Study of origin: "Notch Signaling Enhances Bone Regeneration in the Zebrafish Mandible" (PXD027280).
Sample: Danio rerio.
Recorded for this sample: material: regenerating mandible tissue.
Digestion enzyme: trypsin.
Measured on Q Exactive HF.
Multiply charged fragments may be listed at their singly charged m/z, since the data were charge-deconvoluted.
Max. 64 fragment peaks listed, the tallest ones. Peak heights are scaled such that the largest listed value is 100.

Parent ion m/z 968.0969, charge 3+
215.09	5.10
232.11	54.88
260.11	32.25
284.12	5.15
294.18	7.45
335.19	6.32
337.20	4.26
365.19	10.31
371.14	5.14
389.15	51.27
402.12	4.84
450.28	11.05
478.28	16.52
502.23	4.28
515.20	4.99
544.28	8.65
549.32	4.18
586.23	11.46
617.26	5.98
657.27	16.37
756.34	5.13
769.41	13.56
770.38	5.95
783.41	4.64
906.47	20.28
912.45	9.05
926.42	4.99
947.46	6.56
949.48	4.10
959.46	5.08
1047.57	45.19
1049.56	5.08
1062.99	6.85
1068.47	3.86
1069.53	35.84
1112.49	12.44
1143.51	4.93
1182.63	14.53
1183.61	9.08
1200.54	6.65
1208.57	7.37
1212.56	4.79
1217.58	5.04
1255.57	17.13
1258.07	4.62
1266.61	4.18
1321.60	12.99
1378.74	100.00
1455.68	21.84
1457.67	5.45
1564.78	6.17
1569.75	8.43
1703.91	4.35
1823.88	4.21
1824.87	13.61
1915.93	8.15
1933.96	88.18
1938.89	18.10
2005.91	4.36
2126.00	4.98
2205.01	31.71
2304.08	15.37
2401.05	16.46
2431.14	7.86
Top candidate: C[Carbamidomethyl]VELDC[Carbamidomethyl]WDGSDGEPVIYHGYTLTSK via the M+1 peak (strong, 90%)
Monoisotopic mass: 2900.2633 Da
Share of listed intensity explained: 47%
Cleavages seen: 15 of 24
Order taken from the database: C1-V2, G9-D11, G12-E13, P14-V15, G19-Y20, T21-L22, T23-K25
Interpreted peaks:
215.09	5.10 none
232.11	54.88 a2
260.11	32.25 b2
284.12	5.15 internal GEP
294.18	7.45 none
335.19	6.32 y3
337.20	4.26 none
365.19	10.31 none
371.14	5.14 b3-18
389.15	51.27 b3
402.12	4.84 none
450.28	11.05 none
478.28	16.52 none
502.23	4.28 b4
515.20	4.99 none
544.28	8.65 none
549.32	4.18 y5
586.23	11.46 none
617.26	5.98 b5
657.27	16.37 none
756.34	5.13 none
769.41	13.56 y7
770.38	5.95 none
783.41	4.64 none
906.47	20.28 y8
912.45	9.05 y17^2+
926.42	4.99 none
947.46	6.56 none
949.48	4.10 none
959.46	5.08 none
1047.57	45.19 none
1049.56	5.08 none
1062.99	6.85 y19^2+
1068.47	3.86 none
1069.53	35.84 y9
1112.49	12.44 none
1143.51	4.93 none
1182.63	14.53 y10
1183.61	9.08 none
1200.54	6.65 y21^2+
1208.57	7.37 none
1212.56	4.79 none
1217.58	5.04 none
1255.57	17.13 none
1258.07	4.62 none
1266.61	4.18 none
1321.60	12.99 y23^2+
1378.74	100.00 y12
1455.68	21.84 none
1457.67	5.45 none
1564.78	6.17 y14
1569.75	8.43 none
1703.91	4.35 none
1823.88	4.21 y17
1824.87	13.61 y17 13C
1915.93	8.15 none
1933.96	88.18 none
1938.89	18.10 y18
2005.91	4.36 none
2126.00	4.98 none
2205.01	31.71 none
2304.08	15.37 none
2401.05	16.46 none
2431.14	7.86 none